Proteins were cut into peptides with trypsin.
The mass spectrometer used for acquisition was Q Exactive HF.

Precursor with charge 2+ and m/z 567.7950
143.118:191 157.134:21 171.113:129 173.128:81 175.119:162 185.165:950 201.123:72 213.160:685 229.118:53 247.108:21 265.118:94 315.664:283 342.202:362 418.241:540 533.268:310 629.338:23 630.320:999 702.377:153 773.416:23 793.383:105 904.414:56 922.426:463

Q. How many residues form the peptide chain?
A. Length: 10 residues.

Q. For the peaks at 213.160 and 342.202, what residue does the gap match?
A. Between the peaks lies a gap of 129.042, matching glutamate (E), for which the residue mass is 129.043.

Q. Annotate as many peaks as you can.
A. {"175.119": "y1", "418.241": "y4", "533.268": "y5", "630.320": "y6", "315.664": "y6(2+)", "793.383": "y7", "922.426": "y8", "213.160": "b2", "342.202": "b3", "904.414": "y8-H2O", "185.165": "a2", "201.123": "int(VE-CO)", "229.118": "int(VE)"}

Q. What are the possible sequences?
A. LVEYPN(deam)ATAR - 99%

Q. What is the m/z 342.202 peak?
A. Ion: b3. m/z: 342.202. Corresponds to the first 3 residues (LVE), charge 1+.

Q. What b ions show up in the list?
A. b2 and b3.

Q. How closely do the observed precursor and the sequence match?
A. Taking 567.7931 as the calculated m/z, the error equals +3.3 ppm.